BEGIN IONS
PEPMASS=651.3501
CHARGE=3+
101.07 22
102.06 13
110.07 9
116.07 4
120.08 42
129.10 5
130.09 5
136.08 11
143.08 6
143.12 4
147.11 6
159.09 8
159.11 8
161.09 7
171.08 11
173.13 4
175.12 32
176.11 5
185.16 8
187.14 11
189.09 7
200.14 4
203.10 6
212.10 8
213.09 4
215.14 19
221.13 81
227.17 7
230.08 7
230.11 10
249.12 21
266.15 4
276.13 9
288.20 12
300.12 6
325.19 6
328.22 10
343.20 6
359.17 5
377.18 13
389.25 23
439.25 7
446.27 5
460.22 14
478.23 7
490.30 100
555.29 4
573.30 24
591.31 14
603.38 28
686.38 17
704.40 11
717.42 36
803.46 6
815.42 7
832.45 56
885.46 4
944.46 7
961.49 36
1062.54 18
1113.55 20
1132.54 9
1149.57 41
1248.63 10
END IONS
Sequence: TFQTLLVSTEDNITTIR
Certainty: 0.99
PTMs: none | Precursor error: +1.2 ppm | Protein: Enoyl-CoA delta isomerase 2 (eci2, A0A8M1N0S4) | Residues: 136-152 | Measured neutral mass: 1951.028 Da | Order not fixed by the main ion series: T1-F2
Fragment annotation: 101.07: immonium Q; 102.06: immonium E; 120.08: immonium F; 161.09: int(ST-CO); 171.08: int(ST-H2O); 175.12: y1; 187.14: int(TL-CO); 189.09: int(ST); 203.10: int(TT); 212.10: int(QT-H2O); 215.14: int(TL); 221.13: a2; 227.17: int(LL); 230.08: int(DN); 230.11: int(QT); 249.12: b2; 276.13: int(FQ); 288.20: y2; 325.19: int(QTL-H2O); 328.22: int(TLL); 343.20: int(QTL); 359.17: b3-H2O; 377.18: b3; 389.25: y3; 460.22: b4-H2O; 478.23: b4; 490.30: y4; 573.30: b5-H2O; 591.31: b5; 603.38: y5; 686.38: b6-H2O; 704.40: b6; 717.42: y6; 803.46: b7; 815.42: y7-NH3; 832.45: y7; 944.46: y8-NH3; 961.49: y8; 1062.54: y9; 1132.54: y10-NH3; 1149.57: y10

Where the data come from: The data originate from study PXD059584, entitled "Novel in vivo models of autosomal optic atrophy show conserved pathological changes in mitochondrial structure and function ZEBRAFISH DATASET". The sample originates from Danio rerio. Sample details: material: larval heads. enzyme=trypsin. Acquisition instrument: Q Exactive. Fragment peaks have been charge-reduced to 1+ wherever their charge could be determined.